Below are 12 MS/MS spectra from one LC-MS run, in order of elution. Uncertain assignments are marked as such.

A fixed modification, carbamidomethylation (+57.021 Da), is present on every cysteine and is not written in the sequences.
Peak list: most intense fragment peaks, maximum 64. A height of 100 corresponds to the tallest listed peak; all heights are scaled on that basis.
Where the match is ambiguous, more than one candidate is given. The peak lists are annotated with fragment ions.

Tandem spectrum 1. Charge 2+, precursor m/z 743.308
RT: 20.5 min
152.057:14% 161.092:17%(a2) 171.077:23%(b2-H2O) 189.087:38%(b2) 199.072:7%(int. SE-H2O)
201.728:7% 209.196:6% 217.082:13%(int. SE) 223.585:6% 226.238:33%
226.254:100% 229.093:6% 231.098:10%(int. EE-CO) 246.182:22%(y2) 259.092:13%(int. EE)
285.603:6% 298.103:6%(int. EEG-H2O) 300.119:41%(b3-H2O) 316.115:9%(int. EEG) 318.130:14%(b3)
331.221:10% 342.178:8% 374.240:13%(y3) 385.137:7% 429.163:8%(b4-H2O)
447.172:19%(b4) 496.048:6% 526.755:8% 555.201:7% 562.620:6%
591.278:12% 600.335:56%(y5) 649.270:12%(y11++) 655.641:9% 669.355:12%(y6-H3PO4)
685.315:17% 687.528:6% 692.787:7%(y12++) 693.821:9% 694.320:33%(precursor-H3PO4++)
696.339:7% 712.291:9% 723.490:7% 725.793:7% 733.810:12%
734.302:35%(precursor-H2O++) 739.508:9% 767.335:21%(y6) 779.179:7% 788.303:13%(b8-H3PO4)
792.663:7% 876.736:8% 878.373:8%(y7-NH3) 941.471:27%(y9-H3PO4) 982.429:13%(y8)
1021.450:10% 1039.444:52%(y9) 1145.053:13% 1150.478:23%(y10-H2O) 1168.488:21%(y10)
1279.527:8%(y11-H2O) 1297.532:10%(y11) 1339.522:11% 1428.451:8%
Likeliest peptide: TSEEGSQS[+79.9663]PEQVK [0.99]
Modifications: phosphorylation on S8 | Molecular formula: C56H93N16O29P | Calculated mass: 1484.6032 Da | Bond coverage: 9 of 12

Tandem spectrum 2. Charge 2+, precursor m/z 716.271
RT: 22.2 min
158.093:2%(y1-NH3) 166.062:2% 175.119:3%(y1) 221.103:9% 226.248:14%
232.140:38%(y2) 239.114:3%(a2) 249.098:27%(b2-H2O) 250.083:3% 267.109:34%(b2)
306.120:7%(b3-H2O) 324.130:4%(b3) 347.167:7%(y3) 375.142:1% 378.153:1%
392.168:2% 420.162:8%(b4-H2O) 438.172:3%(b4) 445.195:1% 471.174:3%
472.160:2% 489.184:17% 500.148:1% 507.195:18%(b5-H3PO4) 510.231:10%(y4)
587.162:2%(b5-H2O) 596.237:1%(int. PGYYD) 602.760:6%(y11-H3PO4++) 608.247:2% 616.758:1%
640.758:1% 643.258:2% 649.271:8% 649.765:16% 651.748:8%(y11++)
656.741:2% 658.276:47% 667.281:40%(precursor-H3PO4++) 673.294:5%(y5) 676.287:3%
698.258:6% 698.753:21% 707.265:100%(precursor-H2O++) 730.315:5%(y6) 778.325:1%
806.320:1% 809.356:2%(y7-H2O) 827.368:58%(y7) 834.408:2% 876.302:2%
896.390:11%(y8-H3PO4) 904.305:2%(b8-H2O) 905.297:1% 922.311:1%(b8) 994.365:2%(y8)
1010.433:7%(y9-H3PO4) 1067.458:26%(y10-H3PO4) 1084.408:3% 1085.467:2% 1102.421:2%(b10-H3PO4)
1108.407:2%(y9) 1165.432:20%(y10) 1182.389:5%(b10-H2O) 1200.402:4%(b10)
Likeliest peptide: EHGNS[+79.9663]PGYYDGR [0.99]
Modifications: phosphorylation on S5 | Molecular formula: C57H79N18O24P | Calculated mass: 1430.5252 Da | Bond coverage: 11 of 11

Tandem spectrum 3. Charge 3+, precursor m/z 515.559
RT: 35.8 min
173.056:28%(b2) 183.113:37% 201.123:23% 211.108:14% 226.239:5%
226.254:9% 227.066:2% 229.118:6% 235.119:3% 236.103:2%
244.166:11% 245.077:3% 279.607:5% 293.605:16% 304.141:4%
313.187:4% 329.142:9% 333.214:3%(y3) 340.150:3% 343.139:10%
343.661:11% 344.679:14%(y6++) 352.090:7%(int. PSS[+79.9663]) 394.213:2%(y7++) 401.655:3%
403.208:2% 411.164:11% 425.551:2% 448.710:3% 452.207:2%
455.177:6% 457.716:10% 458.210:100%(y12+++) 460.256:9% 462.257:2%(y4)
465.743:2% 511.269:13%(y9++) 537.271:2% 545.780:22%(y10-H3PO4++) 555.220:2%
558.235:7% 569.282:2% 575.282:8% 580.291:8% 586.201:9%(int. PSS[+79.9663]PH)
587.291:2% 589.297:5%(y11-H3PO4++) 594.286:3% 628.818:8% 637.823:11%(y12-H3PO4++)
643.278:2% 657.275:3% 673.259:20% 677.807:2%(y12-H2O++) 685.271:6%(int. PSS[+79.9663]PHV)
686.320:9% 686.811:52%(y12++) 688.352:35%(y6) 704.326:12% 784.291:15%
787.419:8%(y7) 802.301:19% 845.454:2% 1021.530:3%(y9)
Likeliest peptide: GDPSS[+79.9663]PHVPEESVK [0.98]
Modifications: phosphorylation on S5 | Molecular formula: C62H98N17O27P | Calculated mass: 1543.6556 Da | Bond coverage: 6 of 13

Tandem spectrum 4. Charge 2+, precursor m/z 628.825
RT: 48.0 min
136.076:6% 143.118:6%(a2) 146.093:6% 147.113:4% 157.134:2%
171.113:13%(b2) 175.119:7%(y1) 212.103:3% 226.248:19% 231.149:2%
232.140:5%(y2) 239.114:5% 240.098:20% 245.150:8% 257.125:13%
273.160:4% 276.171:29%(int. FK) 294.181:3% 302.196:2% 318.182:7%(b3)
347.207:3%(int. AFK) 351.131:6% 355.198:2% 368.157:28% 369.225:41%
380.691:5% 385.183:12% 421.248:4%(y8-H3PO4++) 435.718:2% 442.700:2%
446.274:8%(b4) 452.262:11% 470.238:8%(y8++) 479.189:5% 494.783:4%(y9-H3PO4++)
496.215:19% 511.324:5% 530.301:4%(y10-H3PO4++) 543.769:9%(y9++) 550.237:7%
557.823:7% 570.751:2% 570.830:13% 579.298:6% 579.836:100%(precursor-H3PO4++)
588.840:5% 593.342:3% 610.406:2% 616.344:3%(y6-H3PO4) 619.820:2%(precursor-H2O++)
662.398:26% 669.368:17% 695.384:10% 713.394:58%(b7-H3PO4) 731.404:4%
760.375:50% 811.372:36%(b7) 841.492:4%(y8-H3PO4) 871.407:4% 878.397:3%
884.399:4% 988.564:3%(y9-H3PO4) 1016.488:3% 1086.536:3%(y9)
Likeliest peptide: VAFKPTS[+79.9663]TIGR [0.50]; alternatively VAFKPTST[+79.9663]IGR [0.30]; alternatively VAFKPT[+79.9663]STIGR [0.20]

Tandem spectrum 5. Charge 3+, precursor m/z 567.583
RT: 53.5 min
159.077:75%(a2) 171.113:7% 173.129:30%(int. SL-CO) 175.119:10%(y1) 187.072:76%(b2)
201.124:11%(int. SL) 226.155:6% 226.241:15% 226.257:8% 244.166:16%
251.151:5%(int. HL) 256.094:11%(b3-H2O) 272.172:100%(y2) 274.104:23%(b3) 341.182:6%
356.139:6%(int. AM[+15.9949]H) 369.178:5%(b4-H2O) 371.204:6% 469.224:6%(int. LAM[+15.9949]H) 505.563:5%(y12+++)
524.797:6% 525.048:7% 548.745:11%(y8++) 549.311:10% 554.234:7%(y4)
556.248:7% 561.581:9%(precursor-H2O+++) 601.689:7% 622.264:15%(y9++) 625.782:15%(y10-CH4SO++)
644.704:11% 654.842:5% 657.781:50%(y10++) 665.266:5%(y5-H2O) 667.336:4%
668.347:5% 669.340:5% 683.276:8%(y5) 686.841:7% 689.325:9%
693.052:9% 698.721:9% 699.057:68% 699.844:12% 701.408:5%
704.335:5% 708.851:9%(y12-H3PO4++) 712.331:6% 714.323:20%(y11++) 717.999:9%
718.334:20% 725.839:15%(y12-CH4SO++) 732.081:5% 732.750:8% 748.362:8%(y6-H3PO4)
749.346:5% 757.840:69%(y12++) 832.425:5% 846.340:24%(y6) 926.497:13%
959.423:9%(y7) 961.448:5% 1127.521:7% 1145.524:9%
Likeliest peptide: GESLAM[+15.9949]HLYETT[+79.9663]PR [0.75]; alternatively GESLAM[+15.9949]HLYET[+79.9663]TPR [0.20]

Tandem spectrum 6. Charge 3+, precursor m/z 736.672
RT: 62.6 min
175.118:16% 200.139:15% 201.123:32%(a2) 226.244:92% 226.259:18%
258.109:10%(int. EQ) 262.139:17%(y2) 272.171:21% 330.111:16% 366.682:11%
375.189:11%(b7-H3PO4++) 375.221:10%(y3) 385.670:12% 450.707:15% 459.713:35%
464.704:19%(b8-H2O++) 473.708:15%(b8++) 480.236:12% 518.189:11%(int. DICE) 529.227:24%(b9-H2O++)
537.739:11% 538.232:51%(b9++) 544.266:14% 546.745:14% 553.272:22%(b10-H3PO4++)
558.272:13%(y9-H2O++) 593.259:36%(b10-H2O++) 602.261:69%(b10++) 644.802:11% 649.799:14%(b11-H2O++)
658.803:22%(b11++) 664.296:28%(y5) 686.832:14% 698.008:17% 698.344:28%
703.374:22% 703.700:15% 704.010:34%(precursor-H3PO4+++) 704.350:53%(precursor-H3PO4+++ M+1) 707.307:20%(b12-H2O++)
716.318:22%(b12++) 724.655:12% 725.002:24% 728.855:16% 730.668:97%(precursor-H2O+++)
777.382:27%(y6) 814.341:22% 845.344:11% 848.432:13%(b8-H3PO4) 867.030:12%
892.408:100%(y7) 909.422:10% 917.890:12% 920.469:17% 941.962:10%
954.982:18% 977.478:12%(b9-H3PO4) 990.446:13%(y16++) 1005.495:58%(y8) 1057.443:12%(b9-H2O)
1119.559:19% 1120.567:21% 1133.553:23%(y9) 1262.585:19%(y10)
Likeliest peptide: EVARHS[+79.9663]SVEQIDICEIDK [0.55]; alternatively EVARHSS[+79.9663]VEQIDICEIDK [0.45]

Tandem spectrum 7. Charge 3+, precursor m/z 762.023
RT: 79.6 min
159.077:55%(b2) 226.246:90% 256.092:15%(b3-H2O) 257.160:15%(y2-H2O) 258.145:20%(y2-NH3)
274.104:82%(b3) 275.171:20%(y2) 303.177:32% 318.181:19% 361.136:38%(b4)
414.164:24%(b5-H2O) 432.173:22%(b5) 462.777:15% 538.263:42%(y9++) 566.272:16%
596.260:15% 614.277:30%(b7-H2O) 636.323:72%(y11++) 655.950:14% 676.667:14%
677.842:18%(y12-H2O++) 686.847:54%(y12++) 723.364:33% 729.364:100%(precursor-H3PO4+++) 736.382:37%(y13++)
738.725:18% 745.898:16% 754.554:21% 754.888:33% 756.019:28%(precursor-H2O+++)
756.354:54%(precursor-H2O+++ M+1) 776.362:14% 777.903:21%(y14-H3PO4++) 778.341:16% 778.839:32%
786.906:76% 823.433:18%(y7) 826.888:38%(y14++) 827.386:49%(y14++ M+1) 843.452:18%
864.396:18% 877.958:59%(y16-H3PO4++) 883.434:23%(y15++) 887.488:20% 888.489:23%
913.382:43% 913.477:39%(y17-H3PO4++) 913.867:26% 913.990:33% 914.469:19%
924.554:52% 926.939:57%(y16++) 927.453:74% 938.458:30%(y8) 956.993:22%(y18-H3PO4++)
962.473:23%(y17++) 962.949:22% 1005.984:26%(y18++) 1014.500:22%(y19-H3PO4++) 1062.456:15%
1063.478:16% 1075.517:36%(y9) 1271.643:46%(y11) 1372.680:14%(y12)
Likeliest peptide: TGDSASLT[+79.9663]VTPVHDFTSNVQK [0.45]; alternatively TGDSASLTVT[+79.9663]PVHDFTSNVQK [0.25]; alternatively TGDSAS[+79.9663]LTVTPVHDFTSNVQK [0.25]

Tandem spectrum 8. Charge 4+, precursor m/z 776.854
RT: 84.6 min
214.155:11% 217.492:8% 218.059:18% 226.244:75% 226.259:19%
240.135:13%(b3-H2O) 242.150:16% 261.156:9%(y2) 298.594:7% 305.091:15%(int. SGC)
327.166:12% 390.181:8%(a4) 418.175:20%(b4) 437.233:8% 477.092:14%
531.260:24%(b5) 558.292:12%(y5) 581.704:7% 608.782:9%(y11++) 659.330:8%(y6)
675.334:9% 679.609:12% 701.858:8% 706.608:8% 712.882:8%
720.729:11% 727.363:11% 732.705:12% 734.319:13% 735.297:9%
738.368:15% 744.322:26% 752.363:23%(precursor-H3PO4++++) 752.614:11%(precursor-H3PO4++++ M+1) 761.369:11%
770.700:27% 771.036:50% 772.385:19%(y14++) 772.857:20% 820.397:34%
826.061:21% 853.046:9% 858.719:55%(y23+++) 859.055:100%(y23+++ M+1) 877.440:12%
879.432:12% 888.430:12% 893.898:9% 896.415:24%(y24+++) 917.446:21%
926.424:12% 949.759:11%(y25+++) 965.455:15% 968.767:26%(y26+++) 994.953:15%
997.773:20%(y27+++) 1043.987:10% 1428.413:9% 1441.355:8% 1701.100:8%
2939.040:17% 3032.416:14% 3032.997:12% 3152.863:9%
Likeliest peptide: LSGCLPSTS[+79.9663]SFKSELVDSM[+15.9949]SHVTPEANK [0.25]; alternatively LSGCLPS[+79.9663]TSSFKSELVDSM[+15.9949]SHVTPEANK [0.20]; alternatively LSGCLPSTSS[+79.9663]FKSELVDSM[+15.9949]SHVTPEANK [0.20]; alternatively LSGCLPSTSSFKS[+79.9663]ELVDSM[+15.9949]SHVTPEANK [0.10]

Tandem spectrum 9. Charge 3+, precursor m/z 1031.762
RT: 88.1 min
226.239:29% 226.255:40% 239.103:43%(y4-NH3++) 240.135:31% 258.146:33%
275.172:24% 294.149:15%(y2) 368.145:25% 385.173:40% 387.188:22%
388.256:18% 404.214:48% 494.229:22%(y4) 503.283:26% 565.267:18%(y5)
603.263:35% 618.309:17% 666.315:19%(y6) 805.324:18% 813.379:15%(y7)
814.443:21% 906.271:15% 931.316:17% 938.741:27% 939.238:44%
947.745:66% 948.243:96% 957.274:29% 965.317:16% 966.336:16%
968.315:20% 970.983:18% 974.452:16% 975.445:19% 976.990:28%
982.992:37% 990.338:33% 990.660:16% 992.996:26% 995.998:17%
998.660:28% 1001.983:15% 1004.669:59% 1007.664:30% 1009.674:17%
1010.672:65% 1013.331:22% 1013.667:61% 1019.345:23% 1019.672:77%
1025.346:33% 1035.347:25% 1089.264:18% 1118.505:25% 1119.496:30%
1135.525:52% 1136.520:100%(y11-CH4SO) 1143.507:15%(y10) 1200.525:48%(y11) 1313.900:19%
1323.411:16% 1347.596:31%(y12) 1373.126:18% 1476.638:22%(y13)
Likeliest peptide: VSPTNSGEGNSSAY[+79.9663]SVEFGNSEFTAAEM[+15.9949]K [0.30]; alternatively VS[+79.9663]PTNSGEGNSSAYSVEFGNSEFTAAEM[+15.9949]K [0.25]; alternatively VSPTNS[+79.9663]GEGNSSAYSVEFGNSEFTAAEM[+15.9949]K [0.10]; alternatively VSPTNSGEGNSSAYS[+79.9663]VEFGNSEFTAAEM[+15.9949]K [0.10]

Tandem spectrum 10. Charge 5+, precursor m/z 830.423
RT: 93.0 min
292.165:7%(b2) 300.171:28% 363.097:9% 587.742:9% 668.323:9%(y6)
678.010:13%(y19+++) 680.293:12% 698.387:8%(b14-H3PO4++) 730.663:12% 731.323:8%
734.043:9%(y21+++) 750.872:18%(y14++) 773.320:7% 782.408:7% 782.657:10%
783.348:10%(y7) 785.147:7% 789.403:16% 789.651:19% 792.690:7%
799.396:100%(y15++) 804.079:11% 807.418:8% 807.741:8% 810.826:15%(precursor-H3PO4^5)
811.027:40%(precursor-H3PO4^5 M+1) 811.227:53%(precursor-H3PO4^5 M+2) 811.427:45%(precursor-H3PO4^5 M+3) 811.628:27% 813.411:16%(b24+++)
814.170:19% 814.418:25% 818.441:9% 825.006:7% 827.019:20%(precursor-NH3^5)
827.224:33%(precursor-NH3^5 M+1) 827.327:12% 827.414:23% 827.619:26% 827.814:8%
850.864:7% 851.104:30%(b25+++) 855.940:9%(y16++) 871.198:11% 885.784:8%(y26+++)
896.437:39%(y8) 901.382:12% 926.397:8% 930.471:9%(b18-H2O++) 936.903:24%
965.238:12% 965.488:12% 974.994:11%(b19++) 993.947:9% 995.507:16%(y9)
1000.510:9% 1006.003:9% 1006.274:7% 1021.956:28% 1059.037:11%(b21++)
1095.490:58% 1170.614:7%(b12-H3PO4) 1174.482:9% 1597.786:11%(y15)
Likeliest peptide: KYGPDGT[+79.9663]VVALSPKPISSAPAPSHLPPPSSHVIDFSASEK [0.50]; alternatively KYGPDGTVVALS[+79.9663]PKPISSAPAPSHLPPPSSHVIDFSASEK [0.40]

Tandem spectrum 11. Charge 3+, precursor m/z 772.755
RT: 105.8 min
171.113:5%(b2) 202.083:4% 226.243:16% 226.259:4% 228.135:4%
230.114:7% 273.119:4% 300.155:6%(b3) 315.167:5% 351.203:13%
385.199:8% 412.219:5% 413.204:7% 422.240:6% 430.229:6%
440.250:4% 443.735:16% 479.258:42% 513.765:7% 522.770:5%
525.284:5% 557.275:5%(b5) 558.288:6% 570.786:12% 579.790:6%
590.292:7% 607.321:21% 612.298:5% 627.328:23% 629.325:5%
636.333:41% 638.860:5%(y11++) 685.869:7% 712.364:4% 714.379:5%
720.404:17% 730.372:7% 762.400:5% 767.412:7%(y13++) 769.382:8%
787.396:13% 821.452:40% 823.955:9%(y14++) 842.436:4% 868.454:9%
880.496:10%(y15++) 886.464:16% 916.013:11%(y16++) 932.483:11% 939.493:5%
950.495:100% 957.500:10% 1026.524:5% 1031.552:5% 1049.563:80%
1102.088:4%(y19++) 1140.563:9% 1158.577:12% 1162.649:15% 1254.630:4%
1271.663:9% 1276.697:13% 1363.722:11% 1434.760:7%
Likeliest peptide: LGEWALLEQPYIKDDSVLVK [0.90]
Modifications: none | Molecular formula: C108H170N24O32 | Calculated mass: 2315.2413 Da | Bond coverage: 8 of 19

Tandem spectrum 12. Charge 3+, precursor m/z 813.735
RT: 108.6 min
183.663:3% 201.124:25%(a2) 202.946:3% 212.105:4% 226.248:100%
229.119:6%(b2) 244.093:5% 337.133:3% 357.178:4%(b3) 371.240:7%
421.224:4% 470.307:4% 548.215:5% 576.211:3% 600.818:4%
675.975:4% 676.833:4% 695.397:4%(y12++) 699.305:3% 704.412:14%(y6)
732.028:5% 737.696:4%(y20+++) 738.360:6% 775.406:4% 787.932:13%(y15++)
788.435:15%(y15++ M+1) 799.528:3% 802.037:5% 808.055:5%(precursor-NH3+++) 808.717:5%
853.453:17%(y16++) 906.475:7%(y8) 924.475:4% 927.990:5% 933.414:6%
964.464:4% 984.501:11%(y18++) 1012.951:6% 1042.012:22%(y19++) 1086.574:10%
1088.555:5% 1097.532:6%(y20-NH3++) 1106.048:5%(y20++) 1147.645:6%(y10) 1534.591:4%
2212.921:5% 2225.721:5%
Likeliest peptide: DLQDDFMGGAEIIKSDPVVSFR [0.90]
Modifications: none | Molecular formula: C107H167N27O36S | Calculated mass: 2438.1788 Da | Bond coverage: 9 of 21

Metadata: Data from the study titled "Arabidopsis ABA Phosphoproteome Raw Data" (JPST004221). Sample: Arabidopsis thaliana. Sample details: strain: Col-0; genotype: wild type; material: shoot; treatment: abscisic acid (ABA); dose: 50 µM; time: 90 min; extract: phosphopeptide enrichment (HAMMOC). Proteins were cut into peptides with trypsin. Spectra were recorded on Q Exactive using HCD fragmentation.